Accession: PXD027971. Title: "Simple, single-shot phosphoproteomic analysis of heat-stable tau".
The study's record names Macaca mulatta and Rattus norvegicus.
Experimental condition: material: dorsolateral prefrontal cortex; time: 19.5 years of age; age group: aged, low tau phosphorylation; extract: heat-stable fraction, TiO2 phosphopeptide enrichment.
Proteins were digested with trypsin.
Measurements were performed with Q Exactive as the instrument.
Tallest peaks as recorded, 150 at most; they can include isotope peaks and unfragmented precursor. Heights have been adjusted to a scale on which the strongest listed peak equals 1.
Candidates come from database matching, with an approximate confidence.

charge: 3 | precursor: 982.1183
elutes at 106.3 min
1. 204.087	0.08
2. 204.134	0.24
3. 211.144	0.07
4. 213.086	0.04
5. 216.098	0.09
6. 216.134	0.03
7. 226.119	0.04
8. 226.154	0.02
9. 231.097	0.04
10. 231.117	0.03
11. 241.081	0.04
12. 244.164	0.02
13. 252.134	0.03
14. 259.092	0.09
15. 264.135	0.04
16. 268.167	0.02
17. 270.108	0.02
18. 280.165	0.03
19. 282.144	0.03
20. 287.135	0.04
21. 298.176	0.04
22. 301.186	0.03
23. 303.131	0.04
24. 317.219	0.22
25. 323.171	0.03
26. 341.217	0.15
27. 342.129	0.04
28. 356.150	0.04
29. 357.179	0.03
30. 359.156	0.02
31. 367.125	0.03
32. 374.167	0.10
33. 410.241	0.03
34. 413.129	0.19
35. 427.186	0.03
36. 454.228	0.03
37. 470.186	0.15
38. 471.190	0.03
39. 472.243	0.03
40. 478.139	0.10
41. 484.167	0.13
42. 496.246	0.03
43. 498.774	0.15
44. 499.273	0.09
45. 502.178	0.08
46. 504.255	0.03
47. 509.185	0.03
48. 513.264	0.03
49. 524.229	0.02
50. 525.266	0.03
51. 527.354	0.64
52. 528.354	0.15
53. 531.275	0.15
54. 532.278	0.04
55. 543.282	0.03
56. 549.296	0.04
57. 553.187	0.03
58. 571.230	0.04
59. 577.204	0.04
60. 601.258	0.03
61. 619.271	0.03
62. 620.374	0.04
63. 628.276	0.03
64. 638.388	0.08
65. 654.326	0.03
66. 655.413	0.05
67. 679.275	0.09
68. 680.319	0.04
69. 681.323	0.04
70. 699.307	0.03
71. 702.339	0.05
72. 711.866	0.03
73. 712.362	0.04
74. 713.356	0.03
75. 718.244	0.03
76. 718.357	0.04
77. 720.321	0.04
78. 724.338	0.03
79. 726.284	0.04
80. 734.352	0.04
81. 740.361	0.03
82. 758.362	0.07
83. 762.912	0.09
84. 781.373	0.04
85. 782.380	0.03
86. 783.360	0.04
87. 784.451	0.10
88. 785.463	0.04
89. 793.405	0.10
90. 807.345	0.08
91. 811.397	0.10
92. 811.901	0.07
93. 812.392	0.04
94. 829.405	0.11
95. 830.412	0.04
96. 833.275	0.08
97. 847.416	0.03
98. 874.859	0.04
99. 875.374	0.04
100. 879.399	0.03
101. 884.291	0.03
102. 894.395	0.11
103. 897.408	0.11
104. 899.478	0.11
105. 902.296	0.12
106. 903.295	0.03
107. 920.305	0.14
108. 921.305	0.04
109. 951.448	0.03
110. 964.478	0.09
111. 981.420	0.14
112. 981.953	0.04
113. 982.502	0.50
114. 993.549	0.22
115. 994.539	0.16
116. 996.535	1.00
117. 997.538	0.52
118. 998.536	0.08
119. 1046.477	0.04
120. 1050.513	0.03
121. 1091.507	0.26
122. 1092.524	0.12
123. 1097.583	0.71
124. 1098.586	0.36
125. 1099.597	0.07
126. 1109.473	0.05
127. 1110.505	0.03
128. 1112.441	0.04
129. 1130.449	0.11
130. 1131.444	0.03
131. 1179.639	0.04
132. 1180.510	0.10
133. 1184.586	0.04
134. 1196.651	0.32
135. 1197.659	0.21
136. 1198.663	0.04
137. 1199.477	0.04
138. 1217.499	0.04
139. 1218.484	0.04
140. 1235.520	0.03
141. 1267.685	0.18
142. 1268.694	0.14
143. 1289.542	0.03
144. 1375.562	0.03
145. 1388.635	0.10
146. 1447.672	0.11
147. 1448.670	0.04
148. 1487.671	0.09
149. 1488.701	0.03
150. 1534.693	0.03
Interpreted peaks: {"204.134": "y2 +GK", "317.219": "y3 +L", "527.354": "y5 +PI", "655.413": "y6 +Q", "784.451": "y7 +E", "899.478": "y8 +D", "996.535": "y9 +P", "498.774": "y9 2+", "1097.583": "y10 +T", "549.296": "y10 2+", "1196.651": "y11 +V", "1267.685": "y12 +A", "259.092": "b2 +EE", "502.178": "b5 +GDA", "718.244": "b7 +SE", "833.275": "b8 +D", "920.305": "b9 +S", "1130.449": "b11 +PL", "1375.562": "b14 +SSA", "638.388": "y6-NH3", "1179.639": "y11-NH3", "241.081": "b2-H2O", "413.129": "b4-H2O", "484.167": "b5-H2O", "902.296": "b9-H2O", "1112.441": "b11-H2O", "1199.477": "b12-H2O", "231.097": "a2", "211.144": "int. PL", "213.086": "int. PD", "216.098": "int. SQ", "226.119": "int. QP", "280.165": "int. SPL-H2O", "287.135": "int. SQA", "298.176": "int. SPL", "303.131": "int. SSQ", "342.129": "int. PDE", "374.167": "int. ASSQ", "470.186": "int. PDEQ", "680.319": "int. PDEQPI", "471.190": "int. PDEQ isotope", "499.273": "y9 2+ isotope", "528.354": "y5 isotope", "681.323": "int. PDEQPI isotope", "903.295": "b9-H2O isotope", "921.305": "b9 isotope", "997.538": "y9 isotope", "998.536": "y9 2nd isotope", "1098.586": "y10 isotope", "1099.597": "y10 2nd isotope", "1131.444": "b11 isotope", "1197.659": "y11 isotope", "1198.663": "y11 2nd isotope", "1268.694": "y12 isotope"}
Best match: EEGDASEDSPLSSASSQAVTPDEQPILGK
Est. probability: 0.90
Error: -4.7 ppm | Bonds covered: 17 of 28 | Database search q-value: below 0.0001